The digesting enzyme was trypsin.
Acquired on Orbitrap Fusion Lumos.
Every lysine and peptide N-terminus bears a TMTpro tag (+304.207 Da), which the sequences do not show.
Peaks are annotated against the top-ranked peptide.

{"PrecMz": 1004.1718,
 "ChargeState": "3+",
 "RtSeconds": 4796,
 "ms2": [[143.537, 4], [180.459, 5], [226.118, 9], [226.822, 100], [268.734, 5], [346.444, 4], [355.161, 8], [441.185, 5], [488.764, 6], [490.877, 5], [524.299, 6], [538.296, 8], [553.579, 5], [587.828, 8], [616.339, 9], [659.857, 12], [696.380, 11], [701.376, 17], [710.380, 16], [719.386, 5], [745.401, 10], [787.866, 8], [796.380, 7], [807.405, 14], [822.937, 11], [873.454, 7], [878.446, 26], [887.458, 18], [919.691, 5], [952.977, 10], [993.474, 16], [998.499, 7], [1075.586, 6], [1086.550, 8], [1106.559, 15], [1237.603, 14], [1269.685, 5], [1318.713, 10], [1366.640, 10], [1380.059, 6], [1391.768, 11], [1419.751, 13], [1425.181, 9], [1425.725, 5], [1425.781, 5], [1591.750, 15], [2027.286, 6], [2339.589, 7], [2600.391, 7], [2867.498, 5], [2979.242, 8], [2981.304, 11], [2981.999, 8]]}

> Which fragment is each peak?
807.41 y_7; 878.45 y_8; 993.47 y_9; 1106.56 y_10; 1237.60 y_11; 1366.64 y_12; 1591.75 y_14; 796.38 y_14^2+; 488.76 b_5^2+; 1075.59 b_6; 538.30 b_6^2+; 587.83 b_7^2+; 616.34 b_8^2+; 1318.71 b_9; 659.86 b_9^2+; 1419.75 b_10; 710.38 b_10^2+; 822.94 b_12^2+; 887.46 b_13^2+; 952.98 b_14^2+; 787.87 y_14-NH3^2+; 701.38 b_10-H2O^2+; 1391.77 a_10; 998.50 precursor-NH3^3+; 226.12 internal-PQ; 355.16 internal-PQE

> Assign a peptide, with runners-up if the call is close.
DRDWVVVGSTPQEMLDAGYQQVGR
Match probability: 0.99

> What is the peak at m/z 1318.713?
m/z 1318.713 corresponds to b_9, i.e. the first 9 residues (DRDWVVVGS), charge 1+.

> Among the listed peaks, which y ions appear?
y7, y8, y9, y10, y11, y12 and y14.

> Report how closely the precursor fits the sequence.
We calculate m/z 1004.1719, so the error is -0.1 ppm.

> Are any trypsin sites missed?
1, after R2.